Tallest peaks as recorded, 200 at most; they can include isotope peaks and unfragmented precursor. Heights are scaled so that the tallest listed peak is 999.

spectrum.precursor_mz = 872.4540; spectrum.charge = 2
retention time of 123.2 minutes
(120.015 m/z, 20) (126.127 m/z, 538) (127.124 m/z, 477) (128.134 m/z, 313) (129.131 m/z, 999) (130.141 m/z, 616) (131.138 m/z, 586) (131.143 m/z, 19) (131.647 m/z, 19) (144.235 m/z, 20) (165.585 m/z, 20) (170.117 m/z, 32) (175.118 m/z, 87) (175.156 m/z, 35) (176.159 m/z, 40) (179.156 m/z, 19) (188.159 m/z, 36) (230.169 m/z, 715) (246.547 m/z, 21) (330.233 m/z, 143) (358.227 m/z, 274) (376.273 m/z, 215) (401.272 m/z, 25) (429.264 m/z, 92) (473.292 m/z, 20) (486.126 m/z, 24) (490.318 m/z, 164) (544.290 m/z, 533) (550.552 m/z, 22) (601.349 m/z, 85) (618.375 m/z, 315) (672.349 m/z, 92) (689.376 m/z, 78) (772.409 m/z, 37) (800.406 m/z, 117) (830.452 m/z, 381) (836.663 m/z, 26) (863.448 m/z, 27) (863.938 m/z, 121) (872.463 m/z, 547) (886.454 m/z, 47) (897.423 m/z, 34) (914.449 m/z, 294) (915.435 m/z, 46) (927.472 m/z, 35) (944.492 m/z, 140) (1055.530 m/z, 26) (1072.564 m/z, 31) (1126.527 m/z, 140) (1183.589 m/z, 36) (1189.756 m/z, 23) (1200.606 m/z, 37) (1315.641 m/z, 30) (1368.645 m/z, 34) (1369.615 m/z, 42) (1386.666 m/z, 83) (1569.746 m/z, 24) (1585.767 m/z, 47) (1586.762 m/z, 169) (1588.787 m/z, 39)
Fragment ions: 376.273 (y1 +K[TMT6plex]), 490.318 (y2 +N), 618.375 (y3 +Q), 830.452 (y5 +PD), 944.492 (y6 +N), 1200.606 (y8 +QQ), 1315.641 (y9 +D), 1386.666 (y10 +A), 358.227 (b1 +[TMT6plex]-Q), 429.264 (b2 +A), 544.290 (b3 +D), 672.349 (b4 +Q), 800.406 (b5 +Q), 914.449 (b6 +N), 1126.527 (b8 +PD), 473.292 (y2-NH3), 601.349 (y3-NH3), 927.472 (y6-NH3), 1055.530 (y7-NH3), 1183.589 (y8-NH3), 897.423 (b6-NH3), 330.233 (a1), 401.272 (a2), 772.409 (a5), 886.454 (a6), 863.448 (p-H2O++), 863.938 (p-NH3++), 230.169 (intact tag), 126.127 (tag reporter), 127.124 (tag reporter), 128.134 (tag reporter), 129.131 (tag reporter), 130.141 (tag reporter), 131.138 (tag reporter), 131.143 (tag reporter)
Peptide call: [TMT6plex]-QADQQNPDQNK[TMT6plex], firm, 99%
Elemental formula: C66[13C]8H120N20[15N]2O26; Calculated mass: 1742.8953 Da; Precursor error: -1.1 ppm; Intensity explained: 84%; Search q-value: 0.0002; Protein's organism: Chlamydomonas reinhardtii; Precursor neutral mass: 1742.893 Da

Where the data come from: In terms of species, the sample is from Chlamydomonas reinhardtii. Flagella proteins separated by SDS-PAGE, in-gel trypsin digestion, TMT 6-plex labelling, high-pH reversed-phase fractionation (8 fractions) or Fe-NTA phosphopeptide enrichment; nanoLC C18 on Q Exactive Plus or Orbitrap Fusion. Conditions of this sample: method: TMT 6-plex, Q Exactive Plus. Peptides were produced with trypsin as the protease. MS/MS fragmentation: HCD.